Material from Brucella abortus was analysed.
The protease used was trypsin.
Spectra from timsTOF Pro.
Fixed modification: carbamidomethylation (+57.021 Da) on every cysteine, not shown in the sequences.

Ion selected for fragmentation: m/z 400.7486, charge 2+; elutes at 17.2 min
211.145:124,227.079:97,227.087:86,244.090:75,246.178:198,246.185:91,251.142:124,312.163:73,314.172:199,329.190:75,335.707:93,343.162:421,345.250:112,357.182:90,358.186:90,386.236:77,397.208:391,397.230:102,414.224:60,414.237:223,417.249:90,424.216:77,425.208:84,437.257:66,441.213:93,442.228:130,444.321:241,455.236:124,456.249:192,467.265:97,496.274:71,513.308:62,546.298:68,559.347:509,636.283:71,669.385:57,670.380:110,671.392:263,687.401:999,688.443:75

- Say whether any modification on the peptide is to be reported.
  No, there is none to report.

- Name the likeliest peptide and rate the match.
  * IQDVVVK [99%]

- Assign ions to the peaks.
  y_2 at 246.178 | y_3 at 345.250 | y_4 at 444.321 | y_5 at 559.347 | y_6 at 687.401 | b_3 at 357.182 | b_4 at 456.249 | y_6-18 at 669.385 | y_6-17 at 670.380 | internal-DVV at 314.172 | internal-QDV at 343.162 | internal-QDVV at 442.228

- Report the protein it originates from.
  FAS1-like dehydratase domain-containing protein (BruAb2_0162, Q579S8), residues 109 to 115.

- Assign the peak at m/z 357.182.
  The peak at m/z 357.182 comes from b_3, that is, the first 3 residues (IQD), charge 1+.